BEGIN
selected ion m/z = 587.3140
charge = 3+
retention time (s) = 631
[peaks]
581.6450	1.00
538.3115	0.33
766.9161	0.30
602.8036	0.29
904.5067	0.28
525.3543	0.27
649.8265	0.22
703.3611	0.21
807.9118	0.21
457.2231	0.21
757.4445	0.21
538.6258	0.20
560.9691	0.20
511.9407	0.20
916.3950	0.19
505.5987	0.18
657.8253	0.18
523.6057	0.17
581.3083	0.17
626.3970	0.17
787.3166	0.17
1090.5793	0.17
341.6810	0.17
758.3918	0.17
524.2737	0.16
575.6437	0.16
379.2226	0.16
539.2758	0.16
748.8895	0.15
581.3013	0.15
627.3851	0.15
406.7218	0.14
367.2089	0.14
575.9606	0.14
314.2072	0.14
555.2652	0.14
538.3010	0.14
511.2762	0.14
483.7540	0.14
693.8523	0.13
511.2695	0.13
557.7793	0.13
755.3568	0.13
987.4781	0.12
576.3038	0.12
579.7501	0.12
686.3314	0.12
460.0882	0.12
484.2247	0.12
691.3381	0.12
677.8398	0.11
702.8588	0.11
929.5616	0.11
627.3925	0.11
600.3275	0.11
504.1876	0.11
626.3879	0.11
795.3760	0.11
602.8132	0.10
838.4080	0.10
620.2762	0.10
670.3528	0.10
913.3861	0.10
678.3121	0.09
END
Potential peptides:
1. EVKAQNGEFMTHKLK (90%)
Mass error: +6.5 ppm; Share of listed intensity explained: 34%; Organism: Mus musculus; Precursor neutral mass: 1758.920 Da; Order not shown by the fragments: E1-V2, K3-Q5, G7-E8, H12-K15
Annotated peaks:
* 525.3543 = y(4)
* 626.3970 = y(5)
* 757.4445 = y(6)
* 379.2226 = y(6)++
* 904.5067 = y(7)
* 1090.5793 = y(9)
* 602.8132 = y(10)++
* 511.2762 = y(13)+++
* 670.3528 = b(6)
* 657.8253 = y(11)-H2O++
* 693.8523 = y(12)-NH3++
* 538.3010 = b(5)-H2O
* 539.2758 = b(5)-NH3
* 838.4080 = b(8)-H2O
* 678.3121 = b(12)-NH3++
* 581.3083 = precursor-H2O+++
* 581.6450 = precursor-NH3+++
* 367.2089 = int(THK)

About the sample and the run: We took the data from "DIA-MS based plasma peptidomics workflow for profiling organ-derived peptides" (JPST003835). The sample material stems from Mus musculus. Recorded for this sample: material: liver; extract: endogenous peptide extract. The peptides were analyzed without enzymatic digestion. For these measurements the instrument was timsTOF HT.